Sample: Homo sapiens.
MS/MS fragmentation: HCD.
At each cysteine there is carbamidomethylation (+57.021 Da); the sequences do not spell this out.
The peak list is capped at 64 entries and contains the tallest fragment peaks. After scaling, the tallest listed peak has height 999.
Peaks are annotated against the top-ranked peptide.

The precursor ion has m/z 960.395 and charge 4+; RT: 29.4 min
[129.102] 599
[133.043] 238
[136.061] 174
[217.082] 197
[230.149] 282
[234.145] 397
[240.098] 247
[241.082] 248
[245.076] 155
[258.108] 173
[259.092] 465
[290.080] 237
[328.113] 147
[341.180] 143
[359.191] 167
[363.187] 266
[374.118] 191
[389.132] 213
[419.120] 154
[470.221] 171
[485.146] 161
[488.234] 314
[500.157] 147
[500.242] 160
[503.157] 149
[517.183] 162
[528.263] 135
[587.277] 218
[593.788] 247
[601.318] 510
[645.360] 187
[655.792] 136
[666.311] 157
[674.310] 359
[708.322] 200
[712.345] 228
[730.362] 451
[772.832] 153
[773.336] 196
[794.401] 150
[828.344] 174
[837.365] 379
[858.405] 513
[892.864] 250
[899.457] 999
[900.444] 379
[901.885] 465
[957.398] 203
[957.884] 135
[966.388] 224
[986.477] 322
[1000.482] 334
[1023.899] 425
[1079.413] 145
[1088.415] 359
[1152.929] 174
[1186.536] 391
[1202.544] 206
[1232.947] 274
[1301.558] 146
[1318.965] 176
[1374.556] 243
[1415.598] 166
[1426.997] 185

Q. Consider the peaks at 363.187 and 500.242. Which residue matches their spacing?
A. The gap comes to 137.055. The residue that fits is histidine (H), residue mass 137.059.

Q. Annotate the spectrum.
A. y_2+ +KS (234.145) | y_3+ +E (363.187) | y_4+ +H (500.242) | y_5+ +S (587.277) | y_6+ +S (674.310) | y_8+ +PK (899.457) | y_11++ +GET (593.788) | y_13++ +ND (708.322) | y_15++ +EE (837.365) | y_16++ +E (901.885) | b_2+ +TK (230.149) | b_3+ +E (359.191) | b_4+ +E (488.234) | b_5+ +L (601.318) | b_6+ +E (730.362) | b_8+ +QQ (986.477) | b_10+ +TD (1202.544) | y_17-H2O++ (957.398) | b_3-H2O+ (341.180) | b_4-H2O+ (470.221) | b_6-H2O+ (712.345) | internal TD (217.082) | internal EQ-H2O (240.098) | internal EE-H2O (241.082) | internal ED (245.076) | internal EQ (258.108) | internal EE (259.092) | internal CE (290.080) | internal EED (374.118) | internal TDGD (389.132) | internal CEE (419.120) | internal EEDE (503.157) | imm(C(cam)) (133.043)

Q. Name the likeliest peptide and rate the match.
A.
1. TKEELEQQTDGDCEEDEEEENDGETPKSSHEKS (99%)

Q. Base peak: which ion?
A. The peak at m/z 899.457 comes from y_8+, that is, the last 8 residues (PKSSHEKS), charge 1+.

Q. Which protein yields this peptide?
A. Translocation protein SEC62 (SEC62, Q99442), residues 367 to 399.

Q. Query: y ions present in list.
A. y2, y3, y4, y5, y6, y8, y11, y13, y15 and y16.